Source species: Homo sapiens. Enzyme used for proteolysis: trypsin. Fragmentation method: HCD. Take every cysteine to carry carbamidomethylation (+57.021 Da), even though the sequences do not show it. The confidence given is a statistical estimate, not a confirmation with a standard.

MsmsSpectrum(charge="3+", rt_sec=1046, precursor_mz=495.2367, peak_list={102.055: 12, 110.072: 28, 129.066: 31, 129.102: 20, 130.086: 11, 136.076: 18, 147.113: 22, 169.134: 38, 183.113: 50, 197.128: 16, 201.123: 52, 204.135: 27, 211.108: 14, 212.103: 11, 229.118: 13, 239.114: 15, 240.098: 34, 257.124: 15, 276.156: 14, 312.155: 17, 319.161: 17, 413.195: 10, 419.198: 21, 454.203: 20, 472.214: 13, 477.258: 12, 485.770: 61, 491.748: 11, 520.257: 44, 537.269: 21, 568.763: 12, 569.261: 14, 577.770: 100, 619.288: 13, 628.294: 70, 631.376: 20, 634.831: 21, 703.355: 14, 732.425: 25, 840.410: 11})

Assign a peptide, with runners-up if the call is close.
EVTN(deam)GAAHHQSFGK (0.99)

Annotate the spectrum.
102.055: a1
110.072: imm(H)
129.066: internal GA
129.102: y1-H2O
130.086: y1-NH3
147.113: y1
201.123: a2
204.135: y2
211.108: b2-H2O
229.118: b2
312.155: b3-H2O
419.198: y12 3+
491.748: y9 2+
520.257: y10 2+
568.763: y11-H2O 2+
569.261: y11-NH3 2+
577.770: y11 2+
619.288: y12-H2O 2+
628.294: y12 2+
703.355: y6
840.410: y7